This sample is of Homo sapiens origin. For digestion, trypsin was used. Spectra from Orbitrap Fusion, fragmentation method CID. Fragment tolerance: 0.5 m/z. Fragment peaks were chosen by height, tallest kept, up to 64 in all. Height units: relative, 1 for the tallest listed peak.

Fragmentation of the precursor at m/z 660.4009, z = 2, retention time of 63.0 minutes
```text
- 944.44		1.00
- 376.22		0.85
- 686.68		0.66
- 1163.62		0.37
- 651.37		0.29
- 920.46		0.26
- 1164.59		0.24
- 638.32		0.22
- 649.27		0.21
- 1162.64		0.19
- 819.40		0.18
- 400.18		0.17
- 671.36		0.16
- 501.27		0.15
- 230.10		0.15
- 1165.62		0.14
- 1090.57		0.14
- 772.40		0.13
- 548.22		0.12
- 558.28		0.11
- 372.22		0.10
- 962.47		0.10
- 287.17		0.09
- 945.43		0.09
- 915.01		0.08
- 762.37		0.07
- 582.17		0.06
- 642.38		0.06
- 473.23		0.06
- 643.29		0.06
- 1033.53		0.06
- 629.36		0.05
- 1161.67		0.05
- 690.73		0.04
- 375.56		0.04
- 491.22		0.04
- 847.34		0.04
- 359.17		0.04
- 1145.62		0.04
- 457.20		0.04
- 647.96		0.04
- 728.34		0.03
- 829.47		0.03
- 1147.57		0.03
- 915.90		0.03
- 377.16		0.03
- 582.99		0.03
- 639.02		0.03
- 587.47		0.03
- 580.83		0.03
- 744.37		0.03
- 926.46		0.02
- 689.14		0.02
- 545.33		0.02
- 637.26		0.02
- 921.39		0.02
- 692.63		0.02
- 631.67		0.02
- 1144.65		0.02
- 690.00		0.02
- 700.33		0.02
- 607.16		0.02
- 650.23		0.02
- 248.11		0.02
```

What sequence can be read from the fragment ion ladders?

A neutral mass of 1318.787 Da follows from the precursor at m/z 660.4009 with charge 2+.

Reading the y ions from the C-terminus, with water plus a proton (19.018) as the start:
y1 376.22: +357.20 = K(+229.16)
y2 491.22: +115.00 = D
y3 548.22: +57.00 = G
y4 649.27: +101.05 = T
y5 762.37: +113.10 = L/I
y6 819.40: +57.03 = G
y7 920.46: +101.06 = T
y8 1033.53: +113.07 = L/I
MH+ - last y ion: 286.26 = G with the terminal +229.16

The b ions, taken from the N-terminus, build up from a proton (1.007):
b1 287.17: +286.16 = G with the terminal +229.16
b2 400.18: +113.01 = L/I
b3 501.27: +101.09 = T
b4 558.28: +57.01 = G
b5 671.36: +113.08 = L/I
b6 772.40: +101.04 = T
b7 829.47: +57.07 = G
b8 944.44: +114.97 = D
From the final b ion to the whole peptide (MH+ minus water): 357.34 = K(+229.16)

Spectrum assigned to (+229.16)-GLTGLTGDK(+229.16) (calc. 1318.786 Da). Telling L from I takes more than these masses.

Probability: 99%
Assignments: y1 = 376.22, y2 = 491.22, y3 = 548.22, y4 = 649.27, y5 = 762.37, y6 = 819.40, y7 = 920.46, y8 = 1033.53, b1 = 287.17, b2 = 400.18, b3 = 501.27, b4 = 558.28, b5 = 671.36, b6 = 772.40, b7 = 829.47, b8 = 944.44, y1-NH3 = 359.17, b8-H2O = 926.46, a2 = 372.22, p-H2O++ = 651.37, y1 isotope = 377.16, y4 isotope = 650.23, y7 isotope = 921.39, b8 isotope = 945.43